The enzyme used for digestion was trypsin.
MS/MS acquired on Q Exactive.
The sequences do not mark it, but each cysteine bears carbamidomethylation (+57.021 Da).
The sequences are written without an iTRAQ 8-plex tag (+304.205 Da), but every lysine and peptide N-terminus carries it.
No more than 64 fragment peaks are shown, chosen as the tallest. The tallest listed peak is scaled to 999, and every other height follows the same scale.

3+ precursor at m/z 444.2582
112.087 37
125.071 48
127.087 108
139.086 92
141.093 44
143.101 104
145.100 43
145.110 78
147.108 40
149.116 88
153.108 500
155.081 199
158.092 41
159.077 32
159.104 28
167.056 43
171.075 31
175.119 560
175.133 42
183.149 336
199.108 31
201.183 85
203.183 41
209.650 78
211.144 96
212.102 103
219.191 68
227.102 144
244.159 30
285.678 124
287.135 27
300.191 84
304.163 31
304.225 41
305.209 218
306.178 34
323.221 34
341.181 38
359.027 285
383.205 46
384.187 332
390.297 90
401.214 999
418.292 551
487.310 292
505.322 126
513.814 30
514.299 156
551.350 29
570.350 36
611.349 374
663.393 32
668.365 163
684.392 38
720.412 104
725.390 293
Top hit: LSTGGPLPER, probability 99%
Elemental formula: C51[13C]7H99N16[15N]O18 | Theoretical neutral mass: 1329.7559 Da | Precursor mass error: -2.4 ppm | Intensity explained: 71% | Cleavages seen: 9 of 9 | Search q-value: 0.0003 | Neutral mass: 1329.753 Da | Order taken from the database: none
Interpreted peaks: 175.12 (y1); 304.16 (y2); 401.21 (y3); 514.30 (y4); 611.35 (y5); 306.18 (y5++); 668.37 (y6); 725.39 (y7); 418.29 (b1); 505.32 (b2); 663.39 (b4); 720.41 (b5); 158.09 (y1-NH3); 287.14 (y2-NH3); 383.21 (y3-H2O); 384.19 (y3-NH3); 487.31 (b2-H2O); 390.30 (a1); 127.09 (int. GP-CO); 155.08 (int. GP); 159.08 (int. TG); 183.15 (int. PL-CO); 199.11 (int. PE-CO); 211.14 (int. PL); 212.10 (int. GGP); 227.10 (int. PE); 112.09 (imm R-NH3); 305.21 (intact tag)